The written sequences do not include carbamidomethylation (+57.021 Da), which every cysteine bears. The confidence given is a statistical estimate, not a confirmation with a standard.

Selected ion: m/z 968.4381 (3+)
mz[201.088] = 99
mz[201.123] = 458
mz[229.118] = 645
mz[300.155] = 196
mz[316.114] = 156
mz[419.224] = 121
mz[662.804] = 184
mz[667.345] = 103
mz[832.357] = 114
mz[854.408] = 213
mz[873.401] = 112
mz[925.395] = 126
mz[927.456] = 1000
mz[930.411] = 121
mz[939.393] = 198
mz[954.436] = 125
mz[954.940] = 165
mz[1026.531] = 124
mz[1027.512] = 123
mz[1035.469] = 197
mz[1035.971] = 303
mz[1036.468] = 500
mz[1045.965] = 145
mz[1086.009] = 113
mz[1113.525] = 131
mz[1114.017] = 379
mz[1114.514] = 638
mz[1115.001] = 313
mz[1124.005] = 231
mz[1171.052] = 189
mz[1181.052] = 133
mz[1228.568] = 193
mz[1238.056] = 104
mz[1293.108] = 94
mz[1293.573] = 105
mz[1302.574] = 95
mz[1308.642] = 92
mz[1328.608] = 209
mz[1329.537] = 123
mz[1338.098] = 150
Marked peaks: none
Candidates: unknown
Precursor neutral mass: 2902.292 Da

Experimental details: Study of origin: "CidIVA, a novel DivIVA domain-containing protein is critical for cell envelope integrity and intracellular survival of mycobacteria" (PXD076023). Protease: trypsin. MS2 spectra: HCD, acquired on orbitrap.